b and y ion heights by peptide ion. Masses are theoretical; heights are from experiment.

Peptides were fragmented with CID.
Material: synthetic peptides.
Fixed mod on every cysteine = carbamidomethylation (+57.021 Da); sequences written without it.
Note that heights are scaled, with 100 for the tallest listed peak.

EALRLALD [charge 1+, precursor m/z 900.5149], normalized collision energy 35
431.250,1[y(4)] 470.272,14[b(4)] 583.356,8[b(5)] 587.351,4[y(5)] 654.393,14[b(6)] 700.435,5[y(6)]
767.477,100[b(7)] 771.472,35[y(7)]

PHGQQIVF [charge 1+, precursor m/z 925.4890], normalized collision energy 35
420.199,4[b(4)] 548.258,12[b(5)] 661.342,58[b(6)] 691.377,3[y(6)] 760.410,100[b(7)] 828.436,6[y(7)]

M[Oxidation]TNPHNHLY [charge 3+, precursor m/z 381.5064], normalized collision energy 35
182.081,74[y(1)] 249.090,10[b(2)] 295.165,39[y(2)] 299.126,13[b(5)^2+] 342.167,16[y(5)^2+] 363.133,16[b(3)]
390.693,100[y(6)^2+] 424.677,71[b(7)^2+] 447.714,58[y(7)^2+] 481.219,100[b(8)^2+] 498.238,52[y(8)^2+] 546.267,13[y(4)]
780.379,3[y(6)]

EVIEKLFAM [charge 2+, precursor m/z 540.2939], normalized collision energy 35
221.095,60[y(2)] 229.118,24[b(2)] 342.202,7[b(3)] 368.164,31[y(3)] 426.238,100[y(7)^2+] 465.768,13[b(8)^2+]
471.245,5[b(4)] 475.773,2[y(8)^2+] 481.248,17[y(4)] 599.340,2[b(5)] 609.343,64[y(5)] 712.424,8[b(6)]
738.385,85[y(6)] 851.470,68[y(7)] 859.492,19[b(7)] 930.529,27[b(8)]

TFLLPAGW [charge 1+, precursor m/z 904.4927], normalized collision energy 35
262.119,3[y(2)] 333.156,1[y(3)] 362.207,3[b(3)] 430.208,100[y(4)] 475.292,3[b(4)] 543.293,13[y(5)]
572.344,1[b(5)] 643.381,11[b(6)] 656.377,6[y(6)] 700.403,23[b(7)]

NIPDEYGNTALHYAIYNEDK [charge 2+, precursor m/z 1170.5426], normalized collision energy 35
505.225,3[y(4)] 668.289,7[y(5)] 781.373,4[y(6)] 852.410,6[y(7)] 886.418,4[y(15)^2+] 950.939,11[y(16)^2+]
975.455,1[b(17)^2+] 1015.473,7[y(8)] 1039.976,2[b(18)^2+] 1056.979,100[y(18)^2+] 1075.469,1[b(10)] 1097.490,2[b(19)^2+]
1113.521,3[y(19)^2+] 1152.532,9[y(9)] 1188.553,1[b(11)] 1265.616,5[y(10)] 1325.612,4[b(12)] 1336.653,4[y(11)]
1437.701,3[y(12)] 1488.675,4[b(13)] 1551.744,2[y(13)] 1559.713,3[b(14)] 1608.765,6[y(14)] 1672.797,7[b(15)]
1771.829,3[y(15)] 1835.860,3[b(16)]

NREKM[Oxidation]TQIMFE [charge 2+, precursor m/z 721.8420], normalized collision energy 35
295.129,6[y(2)] 426.169,19[y(3)] 452.719,6[b(7)^2+] 509.261,12[b(8)^2+] 528.289,12[b(4)] 539.253,19[y(4)]
574.781,12[b(9)^2+] 586.770,12[y(9)^2+] 648.315,69[b(10)^2+] 664.820,6[y(10)^2+] 667.312,100[y(5)] 675.324,31[b(5)]
776.372,12[b(6)] 904.431,31[b(7)] 1017.515,50[b(8)] 1148.555,6[b(9)]